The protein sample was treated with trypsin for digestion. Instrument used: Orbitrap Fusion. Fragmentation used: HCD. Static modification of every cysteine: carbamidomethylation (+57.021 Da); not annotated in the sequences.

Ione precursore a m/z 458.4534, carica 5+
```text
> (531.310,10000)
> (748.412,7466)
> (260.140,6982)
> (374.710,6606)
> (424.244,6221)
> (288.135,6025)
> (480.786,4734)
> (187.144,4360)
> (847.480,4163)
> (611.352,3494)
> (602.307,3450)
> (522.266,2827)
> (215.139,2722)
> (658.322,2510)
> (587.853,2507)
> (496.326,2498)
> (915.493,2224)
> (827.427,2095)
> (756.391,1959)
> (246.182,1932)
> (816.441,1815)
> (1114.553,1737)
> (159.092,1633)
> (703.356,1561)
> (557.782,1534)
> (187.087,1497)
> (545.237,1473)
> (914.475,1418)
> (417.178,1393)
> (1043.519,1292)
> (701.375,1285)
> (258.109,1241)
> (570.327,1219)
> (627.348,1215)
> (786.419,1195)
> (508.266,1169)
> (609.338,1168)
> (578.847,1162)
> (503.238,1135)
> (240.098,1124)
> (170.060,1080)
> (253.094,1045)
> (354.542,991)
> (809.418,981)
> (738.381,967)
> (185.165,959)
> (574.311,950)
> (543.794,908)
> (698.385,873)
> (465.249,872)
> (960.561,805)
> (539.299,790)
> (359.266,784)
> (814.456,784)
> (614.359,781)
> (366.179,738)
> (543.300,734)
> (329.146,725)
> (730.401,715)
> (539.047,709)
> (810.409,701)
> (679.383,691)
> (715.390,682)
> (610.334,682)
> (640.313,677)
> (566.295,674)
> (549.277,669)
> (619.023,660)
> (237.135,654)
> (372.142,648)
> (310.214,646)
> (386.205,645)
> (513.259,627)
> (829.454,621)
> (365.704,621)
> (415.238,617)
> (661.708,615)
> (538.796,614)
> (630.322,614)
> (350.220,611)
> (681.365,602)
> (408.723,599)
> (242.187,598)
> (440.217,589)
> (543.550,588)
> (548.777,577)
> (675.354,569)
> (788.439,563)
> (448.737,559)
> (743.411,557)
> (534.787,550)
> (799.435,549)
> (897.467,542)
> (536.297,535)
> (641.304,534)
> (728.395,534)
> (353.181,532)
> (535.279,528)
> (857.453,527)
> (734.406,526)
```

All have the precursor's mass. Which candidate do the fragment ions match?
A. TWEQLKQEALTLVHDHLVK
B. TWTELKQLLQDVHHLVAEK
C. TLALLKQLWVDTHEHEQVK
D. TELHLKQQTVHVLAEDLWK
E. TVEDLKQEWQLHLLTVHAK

A - TWEQLKQEALTLVHDHLVK. Series b and y, matched ions: 23 for A, 2 for B, 2 for C, 0 for D and 0 for E.

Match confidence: 0.99
Fragment matches: {"246.182": "y2", "359.266": "y3", "496.326": "y4", "611.352": "y5", "748.412": "y6", "374.710": "y6++", "847.480": "y7", "424.244": "y7++", "960.561": "y8", "480.786": "y8++", "531.310": "y9++", "354.542": "y9+++", "587.853": "y10++", "288.135": "b2", "417.178": "b3", "545.237": "b4", "658.322": "b5", "786.419": "b6", "914.475": "b7", "1043.519": "b8", "522.266": "b8++", "1114.553": "b9", "557.782": "b9++", "730.401": "y6-H2O", "365.704": "y6-H2O++", "415.238": "y7-H2O++", "578.847": "y10-H2O++", "679.383": "y12-NH3++", "743.411": "y13-NH3++", "640.313": "b5-H2O", "448.737": "b7-H2O++", "513.259": "b8-H2O++", "548.777": "b9-H2O++", "260.140": "a2", "630.322": "a5", "187.144": "LT-CO internal", "215.139": "LT internal", "237.135": "VH internal", "240.098": "EQ-H2O internal", "242.187": "LK internal", "253.094": "HD internal", "258.109": "EQ internal", "329.146": "QEA internal", "350.220": "LVH internal", "366.179": "DHL internal", "386.205": "KQE internal", "465.249": "LVHD internal", "503.238": "HDHL internal", "159.092": "imm. W", "549.277": "b9-H2O++ isotope"}